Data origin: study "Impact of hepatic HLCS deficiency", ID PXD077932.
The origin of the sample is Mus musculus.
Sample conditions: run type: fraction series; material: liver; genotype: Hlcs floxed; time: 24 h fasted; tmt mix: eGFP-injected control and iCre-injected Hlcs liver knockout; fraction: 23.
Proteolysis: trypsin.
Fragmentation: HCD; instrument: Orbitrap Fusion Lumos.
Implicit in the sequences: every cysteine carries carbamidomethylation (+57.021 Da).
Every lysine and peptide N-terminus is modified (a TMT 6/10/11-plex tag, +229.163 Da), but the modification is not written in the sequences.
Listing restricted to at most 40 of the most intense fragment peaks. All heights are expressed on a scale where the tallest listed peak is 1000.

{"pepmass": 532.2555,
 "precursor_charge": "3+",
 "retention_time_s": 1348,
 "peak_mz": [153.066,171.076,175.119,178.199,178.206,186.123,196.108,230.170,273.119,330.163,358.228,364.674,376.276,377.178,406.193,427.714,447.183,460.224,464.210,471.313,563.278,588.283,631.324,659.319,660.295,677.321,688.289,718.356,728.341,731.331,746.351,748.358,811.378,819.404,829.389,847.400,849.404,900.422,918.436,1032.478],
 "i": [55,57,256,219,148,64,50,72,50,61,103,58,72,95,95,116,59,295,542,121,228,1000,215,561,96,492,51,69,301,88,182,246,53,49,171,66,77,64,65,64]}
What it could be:
#1 DDAGASTANVSSDR [99%]
PTMs: only the fixed ones; Monoisotopic mass: 1593.7433 Da; Share of listed intensity explained: 80%; Bonds covered: 10 of 13; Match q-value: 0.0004; Species: Mus musculus; Precursor neutral mass: 1593.745 Da
Fragment matches: 588.283 b4, 659.319 b5, 464.210 y4, 677.321 y6, 728.341 b6-H2O, 460.224 b2, 175.119 y1, 748.358 y7, 563.278 y5, 631.324 a5, 746.351 b6, 829.389 b7-H2O, 660.295 y6-NH3, 377.178 y3, 731.331 y7-NH3, 849.404 y8, 230.170 cleaved tag, 718.356 a6, 847.400 b7, 918.436 b8, 900.422 b8-H2O, 1032.478 b9, 447.183 y4-NH3, 273.119 y2-NH3, 819.404 a7